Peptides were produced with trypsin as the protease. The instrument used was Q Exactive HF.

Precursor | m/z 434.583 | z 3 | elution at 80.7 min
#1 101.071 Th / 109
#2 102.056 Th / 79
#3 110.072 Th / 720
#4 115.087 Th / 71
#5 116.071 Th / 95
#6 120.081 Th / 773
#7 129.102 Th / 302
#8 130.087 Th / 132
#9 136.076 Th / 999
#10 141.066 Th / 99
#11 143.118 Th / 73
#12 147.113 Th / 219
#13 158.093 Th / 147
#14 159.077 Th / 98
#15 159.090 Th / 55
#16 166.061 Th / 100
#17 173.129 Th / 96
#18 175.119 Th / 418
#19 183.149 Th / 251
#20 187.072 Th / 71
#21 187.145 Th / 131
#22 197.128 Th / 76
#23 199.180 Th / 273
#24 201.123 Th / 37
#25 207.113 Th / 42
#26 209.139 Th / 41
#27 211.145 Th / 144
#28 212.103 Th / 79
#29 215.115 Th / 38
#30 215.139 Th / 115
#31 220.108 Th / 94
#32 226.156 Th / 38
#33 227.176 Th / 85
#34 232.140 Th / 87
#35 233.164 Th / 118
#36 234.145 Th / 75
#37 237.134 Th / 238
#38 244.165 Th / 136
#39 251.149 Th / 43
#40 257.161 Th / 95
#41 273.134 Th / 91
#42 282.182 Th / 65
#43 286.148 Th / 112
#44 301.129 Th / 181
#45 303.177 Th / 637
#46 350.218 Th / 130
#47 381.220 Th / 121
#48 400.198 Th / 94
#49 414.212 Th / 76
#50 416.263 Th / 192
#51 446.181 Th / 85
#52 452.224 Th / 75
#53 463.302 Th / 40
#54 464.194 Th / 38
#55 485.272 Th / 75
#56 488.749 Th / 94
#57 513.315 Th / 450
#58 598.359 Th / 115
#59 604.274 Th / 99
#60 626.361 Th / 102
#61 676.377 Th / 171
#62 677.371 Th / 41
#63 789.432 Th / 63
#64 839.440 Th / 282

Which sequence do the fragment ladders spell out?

From precursor m/z 434.583 and charge 3+, the neutral mass comes to 1300.727 Da.

y ladder from the C-terminus, baseline water + proton = 19.018:
y1 175.119: +156.101 = R
y2 232.140: +57.021 = G
y3 303.177: +71.037 = A
y4 416.263: +113.086 = L/I
y5 513.315: +97.052 = P
y6 676.377: +163.062 = Y
y7 839.440: +163.063 = Y
Between the last y ion and the whole peptide (MH+): 462.29 = unidentified residues

b ladder, starting at 1.007 for a proton, read from the N-terminus:
b2 227.176: +226.169 = a mass that would fit L/I + L/I
b4 463.302: +236.126 = maybe H + V; order not shown
b5 626.361: +163.059 = Y
b6 789.432: +163.071 = Y

That gives [226.169][236.126]YYPLAGR; these steps do not settle the rest. Any L could be I.

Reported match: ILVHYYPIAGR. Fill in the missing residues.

IL weighs 226.168, for the gap of 226.169.
VH weighs 236.127, for the gap of 236.126.
Calculated mass 1300.729 Da; observed 1300.727 Da.

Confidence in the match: 98%
Peak identities:
175.119,y1
232.140,y2
303.177,y3
416.263,y4
513.315,y5
257.161,y5^2
676.377,y6
839.440,y7
488.749,y8^2
227.176,b2
463.302,b4
626.361,b5
789.432,b6
158.093,y1-NH3
215.115,y2-NH3
286.148,y3-NH3
199.180,a2
183.149,internal PI-CO
209.139,internal VH-CO
211.145,internal PI
237.134,internal VH
273.134,internal HY-CO
282.182,internal PIA
301.129,internal HY
350.218,internal LVH
400.198,internal VHY
464.194,internal HYY
110.072,imm H
136.076,imm Y